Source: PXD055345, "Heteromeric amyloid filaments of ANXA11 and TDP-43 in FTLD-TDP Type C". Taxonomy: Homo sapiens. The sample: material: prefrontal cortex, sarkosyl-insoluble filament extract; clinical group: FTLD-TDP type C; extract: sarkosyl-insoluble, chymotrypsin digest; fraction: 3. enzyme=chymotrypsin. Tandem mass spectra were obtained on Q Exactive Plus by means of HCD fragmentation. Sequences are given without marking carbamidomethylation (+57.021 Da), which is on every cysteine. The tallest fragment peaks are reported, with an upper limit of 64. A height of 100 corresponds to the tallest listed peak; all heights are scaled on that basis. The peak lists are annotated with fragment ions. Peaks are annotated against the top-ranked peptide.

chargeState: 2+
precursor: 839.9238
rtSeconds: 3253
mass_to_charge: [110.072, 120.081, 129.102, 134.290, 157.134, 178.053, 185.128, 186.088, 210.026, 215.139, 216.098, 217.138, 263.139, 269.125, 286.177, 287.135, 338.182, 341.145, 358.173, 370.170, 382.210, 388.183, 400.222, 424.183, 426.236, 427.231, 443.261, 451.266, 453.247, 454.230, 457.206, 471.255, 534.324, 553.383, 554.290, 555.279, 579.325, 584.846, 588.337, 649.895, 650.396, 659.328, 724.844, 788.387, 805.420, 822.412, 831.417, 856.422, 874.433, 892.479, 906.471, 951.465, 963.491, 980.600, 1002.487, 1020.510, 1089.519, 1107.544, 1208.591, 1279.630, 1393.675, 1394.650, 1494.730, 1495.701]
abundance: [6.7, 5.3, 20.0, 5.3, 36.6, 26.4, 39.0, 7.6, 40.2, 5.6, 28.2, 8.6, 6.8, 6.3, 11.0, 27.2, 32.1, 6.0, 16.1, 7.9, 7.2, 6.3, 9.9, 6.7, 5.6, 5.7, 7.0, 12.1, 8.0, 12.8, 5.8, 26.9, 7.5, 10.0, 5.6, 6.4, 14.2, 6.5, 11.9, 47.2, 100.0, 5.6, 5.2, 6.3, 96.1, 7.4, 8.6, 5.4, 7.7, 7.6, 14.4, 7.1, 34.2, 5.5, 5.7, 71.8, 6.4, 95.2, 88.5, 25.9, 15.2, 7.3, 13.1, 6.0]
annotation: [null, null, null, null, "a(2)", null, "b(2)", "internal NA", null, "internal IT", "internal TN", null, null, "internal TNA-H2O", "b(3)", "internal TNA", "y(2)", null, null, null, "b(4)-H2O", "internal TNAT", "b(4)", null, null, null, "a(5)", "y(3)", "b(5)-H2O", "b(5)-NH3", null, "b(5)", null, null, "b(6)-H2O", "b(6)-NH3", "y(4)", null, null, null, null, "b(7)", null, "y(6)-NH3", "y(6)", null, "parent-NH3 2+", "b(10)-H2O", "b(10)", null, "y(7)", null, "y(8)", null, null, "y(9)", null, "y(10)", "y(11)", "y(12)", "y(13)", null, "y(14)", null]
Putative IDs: {"AITNATSGGTPEQIRY": "almost certain, 99%"}
Monoisotopic mass: 1677.8322 Da | Bonds covered: 12 of 15 | Neutral mass: 1677.833 Da